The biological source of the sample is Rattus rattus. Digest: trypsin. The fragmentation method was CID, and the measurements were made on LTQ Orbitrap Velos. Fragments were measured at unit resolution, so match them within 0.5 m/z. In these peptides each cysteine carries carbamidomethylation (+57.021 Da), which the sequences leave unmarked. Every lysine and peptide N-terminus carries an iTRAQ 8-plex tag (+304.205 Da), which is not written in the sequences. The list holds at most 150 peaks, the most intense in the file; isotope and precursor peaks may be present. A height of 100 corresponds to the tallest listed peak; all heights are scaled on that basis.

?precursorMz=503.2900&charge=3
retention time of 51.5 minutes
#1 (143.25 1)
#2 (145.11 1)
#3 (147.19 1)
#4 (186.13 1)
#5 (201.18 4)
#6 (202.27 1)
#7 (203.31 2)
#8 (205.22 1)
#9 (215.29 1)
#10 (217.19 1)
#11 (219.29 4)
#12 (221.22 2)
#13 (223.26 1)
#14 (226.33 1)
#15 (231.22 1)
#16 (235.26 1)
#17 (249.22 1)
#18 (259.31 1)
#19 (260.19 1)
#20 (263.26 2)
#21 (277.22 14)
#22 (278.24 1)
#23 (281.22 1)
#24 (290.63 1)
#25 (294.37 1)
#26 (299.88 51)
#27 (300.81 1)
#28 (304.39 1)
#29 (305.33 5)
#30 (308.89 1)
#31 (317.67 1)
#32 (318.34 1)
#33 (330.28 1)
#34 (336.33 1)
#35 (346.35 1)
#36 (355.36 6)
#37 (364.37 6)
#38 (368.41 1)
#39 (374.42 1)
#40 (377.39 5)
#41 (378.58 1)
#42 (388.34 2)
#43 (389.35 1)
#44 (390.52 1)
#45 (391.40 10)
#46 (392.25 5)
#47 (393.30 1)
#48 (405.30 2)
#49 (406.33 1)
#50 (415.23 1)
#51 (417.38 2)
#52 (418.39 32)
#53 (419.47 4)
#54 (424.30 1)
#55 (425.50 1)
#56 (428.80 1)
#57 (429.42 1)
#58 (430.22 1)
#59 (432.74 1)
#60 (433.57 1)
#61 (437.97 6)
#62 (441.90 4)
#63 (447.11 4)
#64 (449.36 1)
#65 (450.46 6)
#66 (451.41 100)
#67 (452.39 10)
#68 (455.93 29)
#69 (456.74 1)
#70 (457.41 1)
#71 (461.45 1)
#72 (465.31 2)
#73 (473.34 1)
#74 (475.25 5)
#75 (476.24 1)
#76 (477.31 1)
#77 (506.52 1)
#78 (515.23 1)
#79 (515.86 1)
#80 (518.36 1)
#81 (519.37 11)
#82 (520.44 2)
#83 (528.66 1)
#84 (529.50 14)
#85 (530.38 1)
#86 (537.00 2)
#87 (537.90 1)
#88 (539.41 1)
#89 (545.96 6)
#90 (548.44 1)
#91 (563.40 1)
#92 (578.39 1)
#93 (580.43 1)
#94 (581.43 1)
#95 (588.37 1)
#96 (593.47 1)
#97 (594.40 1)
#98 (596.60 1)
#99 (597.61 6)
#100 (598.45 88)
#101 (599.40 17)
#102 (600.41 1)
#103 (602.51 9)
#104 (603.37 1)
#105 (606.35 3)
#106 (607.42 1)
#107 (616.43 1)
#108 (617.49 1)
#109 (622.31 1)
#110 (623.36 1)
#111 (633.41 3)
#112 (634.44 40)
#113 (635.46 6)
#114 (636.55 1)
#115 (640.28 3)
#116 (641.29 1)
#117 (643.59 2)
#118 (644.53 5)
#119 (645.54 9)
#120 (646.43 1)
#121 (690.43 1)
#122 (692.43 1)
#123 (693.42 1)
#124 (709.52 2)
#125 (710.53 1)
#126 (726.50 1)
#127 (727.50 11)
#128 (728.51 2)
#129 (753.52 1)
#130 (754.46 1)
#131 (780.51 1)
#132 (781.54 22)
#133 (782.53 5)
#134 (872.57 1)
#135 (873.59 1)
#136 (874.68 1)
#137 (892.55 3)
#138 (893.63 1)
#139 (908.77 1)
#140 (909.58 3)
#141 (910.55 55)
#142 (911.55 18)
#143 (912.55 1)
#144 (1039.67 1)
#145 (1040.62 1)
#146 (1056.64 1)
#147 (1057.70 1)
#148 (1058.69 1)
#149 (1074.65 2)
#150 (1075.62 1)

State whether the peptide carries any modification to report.
Nope.

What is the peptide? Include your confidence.
ITDFEFK (confidence 99%)

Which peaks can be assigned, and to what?
451.41 y1, 598.45 y2, 299.88 y2++, 727.50 y3, 364.37 y3++, 437.97 y4++, 545.96 y6++, 418.39 b1, 519.37 b2, 634.44 b3, 781.54 b4, 391.40 b4++, 910.55 b5, 455.93 b5++, 529.50 b6++, 709.52 y3-H2O, 892.55 b5-H2O, 606.35 a3, 419.47 b1 13C, 452.39 y1 13C, 599.40 y2 13C, 635.46 b3 13C, 710.53 y3-H2O 13C, 728.51 y3 13C, 782.53 b4 13C, 893.63 b5-H2O 13C, 911.55 b5 13C

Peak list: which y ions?
y1, y2, y3, y4 and y6.

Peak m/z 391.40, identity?
Peak at m/z 391.40, assigned b4++: the first 4 residues (ITDF), charge 2+.

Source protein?
MOB kinase activator 2 (Mob2, A0ABK0LBN8, Rattus norvegicus), residues 82 to 88 (not unique: other genes encoding it, 1).

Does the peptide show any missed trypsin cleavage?
None.